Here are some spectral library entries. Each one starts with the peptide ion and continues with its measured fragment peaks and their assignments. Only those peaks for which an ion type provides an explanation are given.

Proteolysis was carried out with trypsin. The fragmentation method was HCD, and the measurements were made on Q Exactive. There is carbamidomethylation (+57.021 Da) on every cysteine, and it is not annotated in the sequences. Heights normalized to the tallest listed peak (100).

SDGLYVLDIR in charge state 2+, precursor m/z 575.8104
948.552 14 y8 / 891.532 3 y7 / 778.445 63 y6
615.383 31 y5 / 518.224 2 b5-H2O / 516.314 23 y4
491.251 3 int YVLD / 403.230 7 y3 / 386.204 2 y3-NH3
373.172 7 b4 / 355.161 4 b4-H2O / 345.177 19 a4
334.176 5 int GLY / 288.203 100 y2 / 286.140 4 int DGL
271.177 4 y2-NH3 / 263.139 6 int YV / 260.088 74 b3
242.077 4 b3-H2O / 235.144 8 int YV-CO / 229.119 3 int LD
203.066 36 b2 / 201.123 4 int LD-CO / 175.119 21 y1
175.071 13 a2 / 171.113 4 int GL / 158.092 4 y1-NH3
143.118 16 int GL-CO / 136.076 40 Imm-Y / 88.040 3 Imm-D
86.097 93 Imm-L/I
Assignment confidence: 99%

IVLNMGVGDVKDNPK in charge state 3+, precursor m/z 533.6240
1273.629 3 y12 / 1159.577 12 y11 / 1028.537 32 y10
1011.517 3 y10-NH3 / 1010.525 3 y10-H2O / 971.515 8 y9
872.447 47 y8 / 855.425 4 y8-NH3 / 854.433 4 y8-H2O
815.425 6 y7 / 743.390 3 y14 2+ / 700.399 13 y6
693.856 12 y13 2+ / 685.340 3 y13-NH3 2+ / 637.314 16 y12 2+
628.802 4 y12-NH3 2+ / 601.331 10 y5 / 580.292 20 y11 2+
514.773 17 y10 2+ / 486.262 5 y9 2+ / 473.236 12 y4
457.239 2 int VKDN / 436.727 8 y8 2+ / 416.195 5 int LNMG
402.180 4 int NMGV / 359.175 4 int LNM / 358.208 11 y3
350.703 6 y6 2+ / 341.182 3 y3-NH3 / 329.146 3 int GVGD
327.202 8 int VLN / 326.243 2 b3 / 303.112 14 int NMG
288.137 4 int MGV / 246.090 15 int NM / 244.165 19 y2
228.134 39 int LN / 226.155 5 y2-H2O / 218.096 10 int NM-CO
213.160 41 b2 / 200.139 5 int LN-CO / 189.069 5 int MG
185.165 100 a2 / 157.097 3 int GV / 147.113 3 y1
129.102 18 y1-H2O
Assignment confidence: 99%

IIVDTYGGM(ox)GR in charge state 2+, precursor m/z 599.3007
971.424 17 y9 / 907.425 28 y9-CH4SO / 872.355 11 y8
854.345 2 y8-H2O / 808.357 15 y8-CH4SO / 757.328 8 y7
693.330 11 y7-CH4SO / 656.281 7 y6 / 592.283 6 y6-CH4SO
493.218 10 y5 / 436.198 2 y4 / 429.219 7 y5-CH4SO
316.149 3 int VDT / 232.140 2 y2 / 227.175 34 b2
217.082 2 int DT / 215.102 3 int VD / 213.159 3 int IV
199.180 65 a2 / 187.107 2 int VD-CO / 185.165 4 int IV-CO
175.119 9 y1 / 158.092 2 y1-NH3 / 136.076 18 Imm-Y
112.087 2 Imm-R-NH3 / 104.053 3 Imm-M / 86.097 100 Imm-L/I
Assignment confidence: 99%